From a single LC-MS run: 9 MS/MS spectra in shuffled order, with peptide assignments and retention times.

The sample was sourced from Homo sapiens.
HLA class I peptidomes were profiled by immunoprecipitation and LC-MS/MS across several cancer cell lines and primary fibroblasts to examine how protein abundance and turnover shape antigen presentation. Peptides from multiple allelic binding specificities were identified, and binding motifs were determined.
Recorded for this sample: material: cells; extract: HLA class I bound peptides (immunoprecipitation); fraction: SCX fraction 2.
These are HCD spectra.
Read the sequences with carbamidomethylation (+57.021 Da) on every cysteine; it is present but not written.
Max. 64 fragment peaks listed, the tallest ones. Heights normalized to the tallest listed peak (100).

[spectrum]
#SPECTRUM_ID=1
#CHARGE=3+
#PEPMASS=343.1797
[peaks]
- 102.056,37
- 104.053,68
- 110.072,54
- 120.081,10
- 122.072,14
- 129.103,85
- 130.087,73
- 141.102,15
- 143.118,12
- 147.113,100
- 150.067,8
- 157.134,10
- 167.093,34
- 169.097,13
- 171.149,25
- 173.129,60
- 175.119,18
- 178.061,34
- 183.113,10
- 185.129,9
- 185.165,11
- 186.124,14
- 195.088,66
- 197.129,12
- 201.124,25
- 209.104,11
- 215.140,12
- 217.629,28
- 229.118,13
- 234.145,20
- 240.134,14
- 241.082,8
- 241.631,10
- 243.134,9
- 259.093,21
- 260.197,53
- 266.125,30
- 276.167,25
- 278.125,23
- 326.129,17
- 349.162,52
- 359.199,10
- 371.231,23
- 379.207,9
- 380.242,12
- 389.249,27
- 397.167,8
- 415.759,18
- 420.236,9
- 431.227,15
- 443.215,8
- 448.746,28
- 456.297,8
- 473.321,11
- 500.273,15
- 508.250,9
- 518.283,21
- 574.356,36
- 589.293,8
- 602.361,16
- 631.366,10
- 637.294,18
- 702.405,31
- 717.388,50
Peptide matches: {"MGHALEEIK": "99%"}
Assignments: 147.113 -> y1, 129.103 -> y1-H2O, 130.087 -> y1-NH3, 104.053 -> imm. M, 110.072 -> imm. H, 260.197 -> y2, 102.056 -> imm. E, 702.405 -> y6, 266.125 -> internal GHA, 448.746 -> y8 2+, 371.231 -> y3-H2O, 518.283 -> y4, 326.129 -> b3, 500.273 -> y4-H2O, 631.366 -> y5, 420.236 -> y7 2+, 379.207 -> internal GHAL, 397.167 -> b4, 443.215 -> internal ALEE
Retention time: 54.9 min

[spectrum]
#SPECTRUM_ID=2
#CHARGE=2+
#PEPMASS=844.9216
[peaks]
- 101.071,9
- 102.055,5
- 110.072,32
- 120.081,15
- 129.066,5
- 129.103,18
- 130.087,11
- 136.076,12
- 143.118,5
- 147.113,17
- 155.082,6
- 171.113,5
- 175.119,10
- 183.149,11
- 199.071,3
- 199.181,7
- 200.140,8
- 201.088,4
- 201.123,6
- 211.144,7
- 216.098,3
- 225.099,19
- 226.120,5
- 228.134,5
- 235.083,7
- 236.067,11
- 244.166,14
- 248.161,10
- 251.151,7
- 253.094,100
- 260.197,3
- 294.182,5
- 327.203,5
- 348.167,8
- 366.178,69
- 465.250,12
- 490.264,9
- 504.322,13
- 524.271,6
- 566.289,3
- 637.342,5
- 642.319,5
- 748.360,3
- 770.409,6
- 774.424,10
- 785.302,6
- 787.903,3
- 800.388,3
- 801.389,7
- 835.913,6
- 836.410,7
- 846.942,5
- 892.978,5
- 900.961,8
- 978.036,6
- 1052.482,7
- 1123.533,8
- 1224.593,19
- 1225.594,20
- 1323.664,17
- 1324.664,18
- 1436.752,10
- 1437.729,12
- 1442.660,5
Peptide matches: {"DHLVTAYN[Deamidated]HLFETK": "99%"}
Assignments: 253.094 -> b2, 366.178 -> b3, 110.072 -> imm. H, 1225.594 -> y10 iso1, 1224.593 -> y10, 225.099 -> a2, 129.103 -> y1-H2O, 1324.664 -> y11 iso1, 1323.664 -> y11, 147.113 -> y1, 120.081 -> imm. F, 136.076 -> imm. Y, 465.250 -> b4, 130.087 -> y1-NH3, 774.424 -> y6, 1436.752 -> y12, 248.161 -> y2, 1123.533 -> y9, 348.167 -> b3-H2O, 1052.482 -> b9, 235.083 -> b2-H2O, 251.151 -> internal HL, 836.410 -> p-NH3 2+, 201.123 -> internal VT, 524.271 -> y4, 835.913 -> p-H2O 2+, 637.342 -> b6, 102.055 -> imm. E, 566.289 -> b5, 800.388 -> b7
Retention time: 140.7 min

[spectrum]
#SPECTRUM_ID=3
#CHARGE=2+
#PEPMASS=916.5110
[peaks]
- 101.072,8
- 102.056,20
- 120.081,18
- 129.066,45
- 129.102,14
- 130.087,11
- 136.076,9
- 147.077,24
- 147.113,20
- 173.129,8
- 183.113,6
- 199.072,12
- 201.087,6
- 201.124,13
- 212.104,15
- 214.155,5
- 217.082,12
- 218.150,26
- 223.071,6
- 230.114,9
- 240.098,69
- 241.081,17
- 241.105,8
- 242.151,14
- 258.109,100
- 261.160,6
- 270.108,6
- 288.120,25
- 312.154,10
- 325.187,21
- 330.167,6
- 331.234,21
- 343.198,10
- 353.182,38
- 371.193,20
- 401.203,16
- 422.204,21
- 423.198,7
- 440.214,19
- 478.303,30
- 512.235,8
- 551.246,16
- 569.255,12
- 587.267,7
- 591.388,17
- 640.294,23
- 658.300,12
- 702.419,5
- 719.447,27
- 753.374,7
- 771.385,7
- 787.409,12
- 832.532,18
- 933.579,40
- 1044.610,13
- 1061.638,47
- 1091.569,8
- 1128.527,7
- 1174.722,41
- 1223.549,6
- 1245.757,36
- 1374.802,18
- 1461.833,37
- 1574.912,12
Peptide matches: {"EQLSEALQTIQLFLAK": "99%"}
Assignments: 258.109 -> b2, 240.098 -> b2-H2O, 1061.638 -> y9, 1174.722 -> y10, 933.579 -> y8, 353.182 -> b3-H2O, 1461.833 -> y13, 1245.757 -> y11, 478.303 -> y4, 719.447 -> y6, 218.150 -> y2, 288.120 -> internal SEA, 640.294 -> b6-H2O, 331.234 -> y3, 371.193 -> b3, 102.056 -> a1, 147.113 -> y1, 440.214 -> b4-H2O, 832.532 -> y7, 120.081 -> imm. F, 1374.802 -> y12, 591.388 -> y5, 241.081 -> b2-NH3, 401.203 -> internal LSEA, 129.102 -> y1-H2O, 242.151 -> internal QL, 201.124 -> y2-NH3, 1044.610 -> y9-NH3, 217.082 -> internal SE, 569.255 -> b5-H2O, 658.300 -> b6, 199.072 -> internal SE-H2O, 1574.912 -> y14, 130.087 -> y1-NH3, 343.198 -> a3, 312.154 -> internal LSE-H2O, 230.114 -> a2, 101.072 -> imm. Q, 587.267 -> b5, 753.374 -> b7-H2O, 771.385 -> b7, 270.108 -> internal SEA-H2O, 261.160 -> internal LF, 330.167 -> internal LSE, 201.087 -> internal EA, 214.155 -> internal QL-CO, 702.419 -> y6-NH3
Retention time: 244.6 min

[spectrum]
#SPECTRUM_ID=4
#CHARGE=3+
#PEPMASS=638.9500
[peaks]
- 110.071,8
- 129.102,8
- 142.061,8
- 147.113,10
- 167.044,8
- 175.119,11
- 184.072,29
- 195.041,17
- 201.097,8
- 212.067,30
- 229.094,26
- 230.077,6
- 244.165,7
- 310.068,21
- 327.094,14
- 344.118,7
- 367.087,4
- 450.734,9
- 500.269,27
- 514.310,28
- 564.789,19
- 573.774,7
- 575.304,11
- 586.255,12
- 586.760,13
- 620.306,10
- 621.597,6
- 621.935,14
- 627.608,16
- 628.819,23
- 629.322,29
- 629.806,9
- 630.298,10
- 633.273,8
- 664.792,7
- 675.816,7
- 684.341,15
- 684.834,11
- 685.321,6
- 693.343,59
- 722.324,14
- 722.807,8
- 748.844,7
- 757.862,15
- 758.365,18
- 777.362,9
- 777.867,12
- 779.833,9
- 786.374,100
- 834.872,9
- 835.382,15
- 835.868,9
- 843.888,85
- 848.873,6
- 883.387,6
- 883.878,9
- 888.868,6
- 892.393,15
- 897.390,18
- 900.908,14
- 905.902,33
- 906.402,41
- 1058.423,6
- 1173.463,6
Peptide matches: {"NNDGEEQEVRDDNRPK": "90%"}
Assignments: 786.374 -> y13 2+, 843.888 -> y14 2+, 693.343 -> y11 2+, 212.067 -> b2-NH3, 629.322 -> y10 2+ iso1, 514.310 -> y4, 500.269 -> y8 2+, 229.094 -> b2, 628.819 -> y10 2+, 564.789 -> y9 2+, 758.365 -> y12 2+ iso1, 757.862 -> y12 2+, 892.393 -> y15-NH3 2+, 835.382 -> y14-NH3 2+, 684.341 -> y11-H2O 2+, 327.094 -> b3-NH3, 900.908 -> y15 2+, 586.760 -> b10 2+ iso1, 777.867 -> y13-NH3 2+, 586.255 -> b10 2+, 684.834 -> y11-NH3 2+, 147.113 -> y1, 620.306 -> y10-NH3 2+, 777.362 -> y13-H2O 2+, 450.734 -> y7 2+, 834.872 -> y14-H2O 2+, 633.273 -> p-NH3 3+, 201.097 -> a2, 129.102 -> y1-H2O, 244.165 -> y2, 344.118 -> b3, 230.077 -> internal ND
Retention time: 27.2 min

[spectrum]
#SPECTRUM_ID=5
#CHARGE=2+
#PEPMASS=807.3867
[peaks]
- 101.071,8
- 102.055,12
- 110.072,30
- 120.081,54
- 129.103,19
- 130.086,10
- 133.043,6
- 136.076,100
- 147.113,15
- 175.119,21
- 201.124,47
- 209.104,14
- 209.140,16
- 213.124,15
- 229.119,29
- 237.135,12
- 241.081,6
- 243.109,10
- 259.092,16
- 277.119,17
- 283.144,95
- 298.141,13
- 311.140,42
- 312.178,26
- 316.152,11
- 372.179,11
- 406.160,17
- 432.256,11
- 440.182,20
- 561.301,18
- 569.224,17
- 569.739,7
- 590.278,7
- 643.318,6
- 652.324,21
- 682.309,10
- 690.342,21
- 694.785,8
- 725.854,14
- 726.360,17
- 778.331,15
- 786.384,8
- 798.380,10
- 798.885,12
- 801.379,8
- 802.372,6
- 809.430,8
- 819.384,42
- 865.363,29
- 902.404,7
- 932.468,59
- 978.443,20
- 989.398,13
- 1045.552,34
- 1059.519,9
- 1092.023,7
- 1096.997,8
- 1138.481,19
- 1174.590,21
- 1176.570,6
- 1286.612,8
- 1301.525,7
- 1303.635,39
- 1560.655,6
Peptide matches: {"YFEQ[Deamidated]LLEEEREK": "99%"}
Assignments: 136.076 -> imm. Y, 283.144 -> a2, 932.468 -> y7, 120.081 -> imm. F, 311.140 -> b2, 819.384 -> y6, 1303.635 -> y10, 1045.552 -> y8, 1174.590 -> y9, 690.342 -> y5, 652.324 -> y10 2+, 440.182 -> b3, 129.103 -> y1-H2O, 561.301 -> y4, 569.224 -> b4, 277.119 -> internal FE, 406.160 -> internal FEQ[Deamidated], 726.360 -> y11 2+ iso1, 259.092 -> internal EQ[Deamidated], 147.113 -> y1, 725.854 -> y11 2+, 102.055 -> imm. E, 798.885 -> p-H2O 2+ iso1, 372.179 -> internal EQ[Deamidated]L, 432.256 -> y3, 682.309 -> b5, 798.380 -> p-H2O 2+, 130.086 -> y1-NH3, 1286.612 -> y10-NH3, 801.379 -> y6-H2O, 643.318 -> y10-H2O 2+, 241.081 -> internal EQ[Deamidated]-H2O
Retention time: 137.8 min

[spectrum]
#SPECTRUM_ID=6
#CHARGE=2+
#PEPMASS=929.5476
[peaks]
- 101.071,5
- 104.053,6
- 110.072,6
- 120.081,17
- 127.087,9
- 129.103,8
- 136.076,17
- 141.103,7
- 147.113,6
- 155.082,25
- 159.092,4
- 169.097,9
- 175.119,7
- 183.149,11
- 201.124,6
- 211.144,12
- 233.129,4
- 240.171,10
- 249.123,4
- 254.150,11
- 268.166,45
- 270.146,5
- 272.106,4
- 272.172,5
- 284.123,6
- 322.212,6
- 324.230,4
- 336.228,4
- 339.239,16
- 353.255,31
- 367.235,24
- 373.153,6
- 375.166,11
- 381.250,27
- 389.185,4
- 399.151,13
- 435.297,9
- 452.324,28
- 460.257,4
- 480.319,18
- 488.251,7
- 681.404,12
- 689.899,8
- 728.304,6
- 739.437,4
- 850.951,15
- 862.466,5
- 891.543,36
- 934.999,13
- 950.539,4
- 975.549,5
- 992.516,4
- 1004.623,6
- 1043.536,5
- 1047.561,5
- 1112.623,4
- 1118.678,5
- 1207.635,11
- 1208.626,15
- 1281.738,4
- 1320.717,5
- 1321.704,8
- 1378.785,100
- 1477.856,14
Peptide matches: {"GPLIVPYNLPLPGGVVPR": "99%"}
Assignments: 1378.785 -> y13, 268.166 -> b3, 891.543 -> y9, 353.255 -> a4, 452.324 -> a5, 381.250 -> b4, 155.082 -> b2, 480.319 -> b5, 136.076 -> imm. Y, 1477.856 -> y14, 211.144 -> internal PL, 681.404 -> y7, 183.149 -> internal PL-CO, 375.166 -> internal PYN, 240.171 -> a3, 127.087 -> a2, 689.899 -> y13 2+, 175.119 -> y1, 488.251 -> internal PYNL, 1004.623 -> y10, 1118.678 -> y11, 272.172 -> y2, 739.437 -> y14 2+, 324.230 -> internal PLI, 950.539 -> b9-NH3, 1281.738 -> y12
Retention time: 229.5 min

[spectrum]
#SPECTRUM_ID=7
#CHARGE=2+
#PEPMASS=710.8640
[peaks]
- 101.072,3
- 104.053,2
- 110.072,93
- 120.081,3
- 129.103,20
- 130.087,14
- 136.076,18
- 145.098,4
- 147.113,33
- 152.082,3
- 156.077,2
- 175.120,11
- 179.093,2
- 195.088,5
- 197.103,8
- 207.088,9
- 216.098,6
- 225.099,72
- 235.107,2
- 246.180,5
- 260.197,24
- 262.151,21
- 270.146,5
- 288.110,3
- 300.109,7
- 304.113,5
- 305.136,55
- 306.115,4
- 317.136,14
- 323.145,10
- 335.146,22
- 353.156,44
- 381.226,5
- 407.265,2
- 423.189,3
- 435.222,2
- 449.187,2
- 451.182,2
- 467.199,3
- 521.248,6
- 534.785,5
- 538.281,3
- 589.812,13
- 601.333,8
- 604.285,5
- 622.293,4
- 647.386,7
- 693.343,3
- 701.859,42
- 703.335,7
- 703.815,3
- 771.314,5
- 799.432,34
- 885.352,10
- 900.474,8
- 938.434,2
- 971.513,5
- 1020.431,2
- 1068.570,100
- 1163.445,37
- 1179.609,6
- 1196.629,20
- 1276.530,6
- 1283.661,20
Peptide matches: {"HSQPATPTPLQ[Deamidated]SR": "99%"}
Assignments: 1068.570 -> y10, 110.072 -> imm. H, 225.099 -> b2, 353.156 -> b3, 701.859 -> p-H2O 2+, 799.432 -> y7, 335.146 -> b3-H2O, 262.151 -> y2, 1196.629 -> y11, 1283.661 -> y12, 589.812 -> y11-H2O 2+, 175.120 -> y1, 207.088 -> b2-H2O, 197.103 -> a2, 900.474 -> y8, 601.333 -> y5, 1179.609 -> y11-NH3, 521.248 -> b5, 216.098 -> internal SQ, 971.513 -> y9, 270.146 -> internal PAT, 534.785 -> y10 2+, 604.285 -> b6-H2O, 622.293 -> b6, 101.072 -> imm. Q
Retention time: 55.9 min

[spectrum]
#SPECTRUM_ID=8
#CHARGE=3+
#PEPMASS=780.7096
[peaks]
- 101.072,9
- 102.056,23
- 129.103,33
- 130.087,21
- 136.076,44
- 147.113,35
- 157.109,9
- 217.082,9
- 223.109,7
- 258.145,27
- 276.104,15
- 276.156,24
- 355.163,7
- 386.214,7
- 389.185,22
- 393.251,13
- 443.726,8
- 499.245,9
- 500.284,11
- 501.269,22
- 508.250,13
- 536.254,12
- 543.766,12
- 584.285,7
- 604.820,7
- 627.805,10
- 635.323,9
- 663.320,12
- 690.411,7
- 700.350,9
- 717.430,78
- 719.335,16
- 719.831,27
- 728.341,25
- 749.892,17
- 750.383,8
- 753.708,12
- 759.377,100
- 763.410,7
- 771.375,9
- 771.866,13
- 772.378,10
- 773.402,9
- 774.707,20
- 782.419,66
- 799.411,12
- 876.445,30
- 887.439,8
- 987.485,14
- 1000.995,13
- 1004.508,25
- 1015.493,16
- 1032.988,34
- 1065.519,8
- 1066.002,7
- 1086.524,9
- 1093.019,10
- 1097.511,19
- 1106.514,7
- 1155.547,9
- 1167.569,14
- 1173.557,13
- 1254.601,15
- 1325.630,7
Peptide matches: {"RPPTM[Oxidation]TVSEASYQSERVEEK": "99%"}
Assignments: 759.377 -> p-CH4SO 3+, 136.076 -> imm. Y, 147.113 -> y1, 1032.988 -> b18 2+, 129.103 -> y1-H2O, 876.445 -> y7, 719.831 -> y12-NH3 2+ iso1, 258.145 -> y2-H2O, 1004.508 -> y8, 276.156 -> y2, 102.056 -> imm. E, 130.087 -> y1-NH3, 774.707 -> p-H2O 3+, 1097.511 -> b19 2+, 1015.493 -> b9, 719.335 -> y12-NH3 2+, 1254.601 -> y10, 987.485 -> y8-NH3, 1167.569 -> y9, 1173.557 -> b11, 508.250 -> b9 2+, 543.766 -> b10 2+, 663.320 -> y11 2+, 799.411 -> b7, 772.378 -> y6-NH3, 627.805 -> y10 2+, 217.082 -> internal SE, 700.350 -> b6, 1155.547 -> b11-H2O, 101.072 -> imm. Q, 499.245 -> b9-H2O 2+, 1086.524 -> b10, 443.726 -> b8 2+, 1325.630 -> y11, 584.285 -> y9 2+
Retention time: 64.2 min

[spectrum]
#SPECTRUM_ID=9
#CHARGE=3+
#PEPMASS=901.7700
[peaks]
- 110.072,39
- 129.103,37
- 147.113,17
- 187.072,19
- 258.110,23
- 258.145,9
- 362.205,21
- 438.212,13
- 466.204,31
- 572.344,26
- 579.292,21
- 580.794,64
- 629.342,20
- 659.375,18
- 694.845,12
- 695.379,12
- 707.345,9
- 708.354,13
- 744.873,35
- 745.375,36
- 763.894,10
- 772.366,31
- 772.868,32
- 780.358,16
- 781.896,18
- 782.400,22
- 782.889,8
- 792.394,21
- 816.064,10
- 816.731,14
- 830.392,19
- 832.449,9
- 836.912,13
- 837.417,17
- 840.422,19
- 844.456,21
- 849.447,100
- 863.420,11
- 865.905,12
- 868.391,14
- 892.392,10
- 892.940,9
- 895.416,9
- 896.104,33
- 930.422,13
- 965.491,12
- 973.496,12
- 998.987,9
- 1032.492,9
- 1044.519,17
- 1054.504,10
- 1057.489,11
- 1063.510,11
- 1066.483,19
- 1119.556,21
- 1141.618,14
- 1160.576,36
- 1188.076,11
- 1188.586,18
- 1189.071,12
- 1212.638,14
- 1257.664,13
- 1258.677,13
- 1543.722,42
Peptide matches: {"DAAAHLQTSHKPSAEDAEGQSPLSQK": "99%"}
Assignments: 580.794 -> b11 2+, 1543.722 -> y15, 110.072 -> imm. H, 129.103 -> y1-H2O, 1160.576 -> b11, 896.104 -> p-NH3 3+, 772.868 -> b15 2+, 772.366 -> y15 2+, 466.204 -> b5, 572.344 -> y5, 258.110 -> b3, 844.456 -> y8, 362.205 -> y3, 579.292 -> b6, 1119.556 -> y21 2+, 187.072 -> b2, 1066.483 -> b21 2+, 830.392 -> b16 2+, 1188.586 -> y22 2+ iso1, 659.375 -> y6, 147.113 -> y1, 1044.519 -> y10, 708.354 -> b14 2+, 438.212 -> a5, 930.422 -> b18 2+, 973.496 -> y9, 865.905 -> b17 2+, 1057.489 -> b21-H2O 2+, 1188.076 -> y22 2+, 1054.504 -> y20-NH3 2+, 1032.492 -> b10, 707.345 -> b7, 258.145 -> y2-NH3, 895.416 -> b9, 998.987 -> y19 2+
Retention time: 72.9 min